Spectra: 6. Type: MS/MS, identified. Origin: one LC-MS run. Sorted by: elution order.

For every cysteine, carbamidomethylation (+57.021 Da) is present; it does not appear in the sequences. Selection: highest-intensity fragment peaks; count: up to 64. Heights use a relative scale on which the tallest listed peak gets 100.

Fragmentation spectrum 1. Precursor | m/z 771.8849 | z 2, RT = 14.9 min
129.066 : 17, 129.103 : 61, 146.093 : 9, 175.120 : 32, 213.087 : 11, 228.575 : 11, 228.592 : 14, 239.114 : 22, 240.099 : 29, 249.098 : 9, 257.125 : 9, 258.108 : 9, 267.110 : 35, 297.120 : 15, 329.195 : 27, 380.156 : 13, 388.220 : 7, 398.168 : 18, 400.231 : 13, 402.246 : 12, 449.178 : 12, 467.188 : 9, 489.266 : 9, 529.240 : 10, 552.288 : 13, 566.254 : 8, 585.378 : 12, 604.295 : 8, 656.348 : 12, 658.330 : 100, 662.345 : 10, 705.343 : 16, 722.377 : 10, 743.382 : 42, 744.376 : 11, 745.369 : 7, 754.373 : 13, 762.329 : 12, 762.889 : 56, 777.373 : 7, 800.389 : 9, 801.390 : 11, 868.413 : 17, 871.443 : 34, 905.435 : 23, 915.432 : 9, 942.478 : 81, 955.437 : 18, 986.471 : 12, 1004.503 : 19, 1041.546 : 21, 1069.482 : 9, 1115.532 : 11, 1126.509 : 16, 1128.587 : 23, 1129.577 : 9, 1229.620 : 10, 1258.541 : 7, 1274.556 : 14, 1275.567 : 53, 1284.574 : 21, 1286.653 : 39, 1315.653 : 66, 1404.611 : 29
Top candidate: QQGTSVAQSGAQAPGR
Reliability: very high
Theoretical neutral mass: 1541.7546 Da; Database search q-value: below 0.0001; Stretches of unproven order: G10-Q12, P14-G15
Annotation: 175.120 y1, 239.114 b2-H2O, 240.099 b2-NH3, 257.125 b2, 297.120 b3-NH3, 329.195 y3, 398.168 b4-NH3, 400.231 y4, 656.348 y7, 743.382 y8, 762.889 precursor-H2O(2+), 800.389 b8, 871.443 y9, 942.478 y10, 1041.546 y11, 1126.509 b12-NH3, 1128.587 y12, 1229.620 y13, 1286.653 y14

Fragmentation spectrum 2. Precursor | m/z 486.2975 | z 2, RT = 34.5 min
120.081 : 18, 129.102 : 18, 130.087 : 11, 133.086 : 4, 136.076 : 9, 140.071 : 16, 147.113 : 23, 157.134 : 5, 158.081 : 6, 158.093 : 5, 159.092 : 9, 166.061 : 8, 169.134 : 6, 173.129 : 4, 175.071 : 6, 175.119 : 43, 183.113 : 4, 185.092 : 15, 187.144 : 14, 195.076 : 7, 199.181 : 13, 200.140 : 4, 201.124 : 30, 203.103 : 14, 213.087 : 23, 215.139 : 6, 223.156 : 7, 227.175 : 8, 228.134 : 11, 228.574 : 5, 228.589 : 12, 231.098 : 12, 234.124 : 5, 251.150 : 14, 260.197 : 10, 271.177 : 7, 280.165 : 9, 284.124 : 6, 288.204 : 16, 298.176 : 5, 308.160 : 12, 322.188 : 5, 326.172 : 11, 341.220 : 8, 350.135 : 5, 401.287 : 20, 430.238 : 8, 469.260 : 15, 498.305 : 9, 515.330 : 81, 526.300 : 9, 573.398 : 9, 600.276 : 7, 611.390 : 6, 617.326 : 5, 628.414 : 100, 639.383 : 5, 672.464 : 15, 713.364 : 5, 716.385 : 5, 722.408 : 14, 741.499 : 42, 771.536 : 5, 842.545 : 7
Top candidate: ETILNLLR
Reliability: very high
Theoretical neutral mass: 970.5811 Da; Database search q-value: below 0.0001; Stretches of unproven order: none
Annotation: 158.093 y1-NH3, 175.119 y1, 187.144 TI-CO internal, 199.181 IL-CO internal, 200.140 LN-CO internal, 203.103 a2, 213.087 b2-H2O, 215.139 TI internal, 227.175 IL internal, 228.134 LN internal, 231.098 b2, 271.177 y2-NH3, 288.204 y2, 326.172 b3-H2O, 341.220 ILN internal, 401.287 y3, 498.305 y4-NH3, 515.330 y4, 611.390 y5-NH3, 628.414 y5, 741.499 y6, 842.545 y7

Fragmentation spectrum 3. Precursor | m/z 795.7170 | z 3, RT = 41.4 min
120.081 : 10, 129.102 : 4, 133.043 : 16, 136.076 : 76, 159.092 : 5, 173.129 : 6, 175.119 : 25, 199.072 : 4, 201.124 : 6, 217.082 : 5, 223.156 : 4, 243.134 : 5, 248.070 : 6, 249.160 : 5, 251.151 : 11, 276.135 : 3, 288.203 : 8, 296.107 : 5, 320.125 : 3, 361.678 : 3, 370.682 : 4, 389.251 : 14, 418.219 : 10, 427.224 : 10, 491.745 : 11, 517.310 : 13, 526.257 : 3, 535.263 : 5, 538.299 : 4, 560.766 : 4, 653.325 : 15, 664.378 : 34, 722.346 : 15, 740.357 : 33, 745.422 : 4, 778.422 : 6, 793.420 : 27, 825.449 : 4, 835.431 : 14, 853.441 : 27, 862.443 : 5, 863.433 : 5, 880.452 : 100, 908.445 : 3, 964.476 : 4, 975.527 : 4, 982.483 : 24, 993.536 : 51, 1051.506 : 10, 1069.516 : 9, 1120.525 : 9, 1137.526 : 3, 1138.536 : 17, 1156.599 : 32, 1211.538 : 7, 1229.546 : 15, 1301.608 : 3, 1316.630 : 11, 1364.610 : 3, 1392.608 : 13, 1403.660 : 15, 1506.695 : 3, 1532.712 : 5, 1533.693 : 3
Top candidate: HLSSLDSLESCYLSEFQTIR
Reliability: very high
Theoretical neutral mass: 2384.1318 Da; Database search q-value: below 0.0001; Stretches of unproven order: H1-L2, S3-L5
Annotation: 120.081 imm(F), 133.043 imm(C(cam)), 136.076 imm(Y), 173.129 LS-CO internal, 175.119 y1, 199.072 ES-H2O internal, 201.124 LS internal, 217.082 ES internal, 223.156 a2, 243.134 LE internal, 248.070 SC internal, 251.151 b2, 276.135 FQ internal, 288.203 y2, 361.678 b7-H2O(2+), 370.682 b7(2+), 389.251 y3, 418.219 b8-H2O(2+), 427.224 b8(2+), 491.745 b9(2+), 517.310 y4, 526.257 b10-H2O(2+), 535.263 b10(2+), 538.299 b5, 653.325 b6, 664.378 y5, 722.346 b7-H2O, 740.357 b7, 793.420 y6, 825.449 a8, 835.431 b8-H2O, 853.441 b8, 862.443 y7-H2O, 863.433 y7-NH3, 880.452 y7, 964.476 b9-H2O, 975.527 y8-H2O, 982.483 b9, 993.536 y8, 1051.506 b10-H2O, 1069.516 b10, 1156.599 y9, 1211.538 b11-H2O, 1229.546 b11, 1316.630 y10, 1364.610 a12, 1392.608 b12, 1403.660 y11, 1532.712 y12

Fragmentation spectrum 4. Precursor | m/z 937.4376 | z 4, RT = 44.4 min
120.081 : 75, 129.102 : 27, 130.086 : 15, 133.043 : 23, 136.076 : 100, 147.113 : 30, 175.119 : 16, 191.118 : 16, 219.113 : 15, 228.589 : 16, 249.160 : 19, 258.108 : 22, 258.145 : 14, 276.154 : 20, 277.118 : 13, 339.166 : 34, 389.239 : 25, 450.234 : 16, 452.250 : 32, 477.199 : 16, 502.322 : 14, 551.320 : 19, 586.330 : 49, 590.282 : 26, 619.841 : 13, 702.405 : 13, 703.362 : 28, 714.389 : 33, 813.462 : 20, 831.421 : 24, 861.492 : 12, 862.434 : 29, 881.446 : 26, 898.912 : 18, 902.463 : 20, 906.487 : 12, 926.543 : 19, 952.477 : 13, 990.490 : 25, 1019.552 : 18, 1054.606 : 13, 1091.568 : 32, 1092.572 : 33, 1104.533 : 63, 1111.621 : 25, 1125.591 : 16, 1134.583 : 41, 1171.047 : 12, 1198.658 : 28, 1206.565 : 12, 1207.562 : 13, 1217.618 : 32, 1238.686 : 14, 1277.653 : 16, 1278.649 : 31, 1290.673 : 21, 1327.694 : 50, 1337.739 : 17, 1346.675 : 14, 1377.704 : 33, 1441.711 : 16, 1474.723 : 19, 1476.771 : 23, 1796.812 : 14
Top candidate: AFEELLQASDVDYCVAEGFQEQLNQCAELLEK
Reliability: very high
Theoretical neutral mass: 3745.7128 Da; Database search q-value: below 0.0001; Stretches of unproven order: A1-F2, S9-D10, V11-Q20, E21-Q22, L23-N24, A27-E28
Annotation: 120.081 imm(F), 129.102 y1-H2O, 130.086 y1-NH3, 133.043 imm(C(cam)), 136.076 imm(Y), 147.113 y1, 191.118 a2, 219.113 b2, 258.108 QE internal, 258.145 y2-H2O, 276.154 y2, 277.118 FE internal, 389.239 y3, 477.199 b4, 502.322 y4, 590.282 b5, 702.405 y6, 703.362 b6, 831.421 b7, 862.434 y7, 902.463 b8, 990.490 y8, 1104.533 b10, 1217.618 y10, 1474.723 y12

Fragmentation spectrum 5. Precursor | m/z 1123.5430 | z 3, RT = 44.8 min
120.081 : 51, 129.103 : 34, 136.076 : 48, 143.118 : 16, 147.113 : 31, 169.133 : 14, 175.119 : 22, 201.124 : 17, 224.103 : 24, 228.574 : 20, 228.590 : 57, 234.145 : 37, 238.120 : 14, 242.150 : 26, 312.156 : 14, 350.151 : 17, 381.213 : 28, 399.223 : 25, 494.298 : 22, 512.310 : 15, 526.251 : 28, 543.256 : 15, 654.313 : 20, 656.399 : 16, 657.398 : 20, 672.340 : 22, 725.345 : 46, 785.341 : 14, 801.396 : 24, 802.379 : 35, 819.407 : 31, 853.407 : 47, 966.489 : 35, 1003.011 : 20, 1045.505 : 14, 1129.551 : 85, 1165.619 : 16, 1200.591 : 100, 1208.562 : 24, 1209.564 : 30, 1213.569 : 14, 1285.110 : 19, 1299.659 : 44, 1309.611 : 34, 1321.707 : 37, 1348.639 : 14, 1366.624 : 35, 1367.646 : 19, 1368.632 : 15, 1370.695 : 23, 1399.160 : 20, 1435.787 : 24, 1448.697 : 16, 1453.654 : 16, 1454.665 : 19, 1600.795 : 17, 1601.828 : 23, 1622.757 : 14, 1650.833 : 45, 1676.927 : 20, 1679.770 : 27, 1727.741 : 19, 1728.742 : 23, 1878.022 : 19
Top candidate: SPLTICFPEYTGPSAFTEAVAYIQAQYESK
Reliability: very high
Theoretical neutral mass: 3367.5959 Da; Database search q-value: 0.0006; Stretches of unproven order: S1-T4, P8-E9, P13-F16, T17-E18, Y27-E28
Annotation: 120.081 imm(F), 129.103 y1-H2O, 136.076 imm(Y), 147.113 y1, 234.145 y2, 242.150 IQ internal, 381.213 b4-H2O, 399.223 b4, 494.298 b5-H2O, 512.310 b5, 526.251 y4, 654.313 y5, 672.340 b6, 725.345 y6, 801.396 b7-H2O, 819.407 b7, 853.407 y7, 966.489 y8, 1045.505 b9, 1129.551 y9, 1200.591 y10, 1208.562 b10, 1209.564 b10+i, 1299.659 y11, 1309.611 b11, 1348.639 b12-H2O, 1366.624 b12, 1370.695 y12, 1600.795 y14

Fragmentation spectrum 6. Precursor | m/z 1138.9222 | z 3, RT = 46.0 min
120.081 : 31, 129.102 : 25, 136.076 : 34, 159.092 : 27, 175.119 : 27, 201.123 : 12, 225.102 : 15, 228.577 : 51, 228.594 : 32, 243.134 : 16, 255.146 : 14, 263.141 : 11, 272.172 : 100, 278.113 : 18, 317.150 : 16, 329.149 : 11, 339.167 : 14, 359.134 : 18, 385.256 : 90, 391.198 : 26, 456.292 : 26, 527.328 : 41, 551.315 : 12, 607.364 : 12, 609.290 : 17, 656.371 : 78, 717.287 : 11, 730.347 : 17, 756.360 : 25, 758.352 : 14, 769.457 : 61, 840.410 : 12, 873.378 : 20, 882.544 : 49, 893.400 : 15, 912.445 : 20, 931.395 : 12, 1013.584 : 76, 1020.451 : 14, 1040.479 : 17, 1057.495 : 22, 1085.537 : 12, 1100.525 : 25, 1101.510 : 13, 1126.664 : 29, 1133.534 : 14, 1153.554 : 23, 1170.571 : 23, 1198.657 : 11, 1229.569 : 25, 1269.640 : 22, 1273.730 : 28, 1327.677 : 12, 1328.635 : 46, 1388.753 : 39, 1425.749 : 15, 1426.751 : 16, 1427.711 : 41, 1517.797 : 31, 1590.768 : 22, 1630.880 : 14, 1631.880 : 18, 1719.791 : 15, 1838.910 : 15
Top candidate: YNLINEYFLVGVTEELEDFIMLLEAALPR
Reliability: very high
Theoretical neutral mass: 3413.7469 Da; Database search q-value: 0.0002; Stretches of unproven order: Y1-N2, I4-F8, G11-V12, T13-E15
Annotation: 120.081 imm(F), 136.076 imm(Y), 175.119 y1, 201.123 VT internal, 243.134 EL internal, 255.146 y2-NH3, 272.172 y2, 278.113 b2, 385.256 y3, 391.198 b3, 456.292 y4, 527.328 y5, 656.371 y6, 730.347 b6-NH3, 769.457 y7, 882.544 y8, 893.400 b7-NH3, 1013.584 y9, 1040.479 b8-NH3, 1057.495 b8, 1126.664 y10, 1153.554 b9-NH3, 1170.571 b9, 1269.640 b10, 1273.730 y11, 1388.753 y12, 1425.749 b12, 1426.751 b12+i, 1517.797 y13, 1630.880 y14, 1631.880 y14+i

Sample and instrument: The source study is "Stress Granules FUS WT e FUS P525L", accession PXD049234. Biological source: Homo sapiens. The study characterises the protein content of stress granules in a neural human cell model carrying wild-type FUS or the ALS-linked FUS P525L mutant. Stress granules induced by arsenite were immunoprecipitated through GFP-tagged G3BP1, with beads-only controls, in triplicate. The sample: material: stress granule immunoprecipitate; genotype: FUS P525L; treatment: anti-GFP pull-down (GFP-G3BP1); stress: sodium arsenite 0.5 mM. Cleaved with trypsin. Note that the data were acquired on Orbitrap Exploris 480 with HCD fragmentation.